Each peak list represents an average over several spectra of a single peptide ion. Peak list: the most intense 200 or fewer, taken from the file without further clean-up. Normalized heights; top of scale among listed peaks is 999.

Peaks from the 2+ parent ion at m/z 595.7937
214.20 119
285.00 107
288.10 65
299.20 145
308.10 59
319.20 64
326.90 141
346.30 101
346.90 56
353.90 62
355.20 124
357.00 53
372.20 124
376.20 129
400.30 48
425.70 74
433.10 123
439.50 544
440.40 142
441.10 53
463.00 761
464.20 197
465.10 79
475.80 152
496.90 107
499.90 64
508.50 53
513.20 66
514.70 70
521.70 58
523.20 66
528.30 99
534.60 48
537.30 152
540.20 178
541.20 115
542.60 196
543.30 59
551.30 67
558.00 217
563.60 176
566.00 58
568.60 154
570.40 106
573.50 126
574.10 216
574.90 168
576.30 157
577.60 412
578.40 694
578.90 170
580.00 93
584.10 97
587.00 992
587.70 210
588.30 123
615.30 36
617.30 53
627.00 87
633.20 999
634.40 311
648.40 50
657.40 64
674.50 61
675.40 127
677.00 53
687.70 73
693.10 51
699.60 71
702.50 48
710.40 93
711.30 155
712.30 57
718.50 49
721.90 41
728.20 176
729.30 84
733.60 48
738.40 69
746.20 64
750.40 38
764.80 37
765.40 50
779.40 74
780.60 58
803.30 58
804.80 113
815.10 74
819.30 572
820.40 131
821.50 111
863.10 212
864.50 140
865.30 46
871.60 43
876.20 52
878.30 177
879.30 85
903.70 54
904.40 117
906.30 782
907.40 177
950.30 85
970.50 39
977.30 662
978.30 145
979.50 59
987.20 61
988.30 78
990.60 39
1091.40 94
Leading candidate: VNASWGISGDGK
Confidence in the match: confident
Modifications: none
Theoretical neutral mass: 1189.5728 Da
Share of listed intensity explained: 40%
Bonds covered: 7 of 11
From protein: Glycerate 2-kinase (garK, P23524)
Residues: 73-84
Species: Escherichia coli
Peak assignments: 285.00 [b3], 372.20 [b4], 463.00 [y5], 540.20 [b5-H2O], 558.00 [b5], 576.30 [y6], 587.00 [parent-H2O²⁺], 633.20 [y7], 711.30 [b7-NH3], 712.30 [b7-NH3 isotope], 728.20 [b7], 729.30 [b7 isotope], 819.30 [y8], 820.40 [y8 isotope], 906.30 [y9], 907.40 [y9 isotope], 977.30 [y10], 978.30 [y10 isotope], 1091.40 [y11]

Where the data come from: Taxonomy: Escherichia coli. Dissociation method: CID. Fragment tolerance: 0.5 m/z.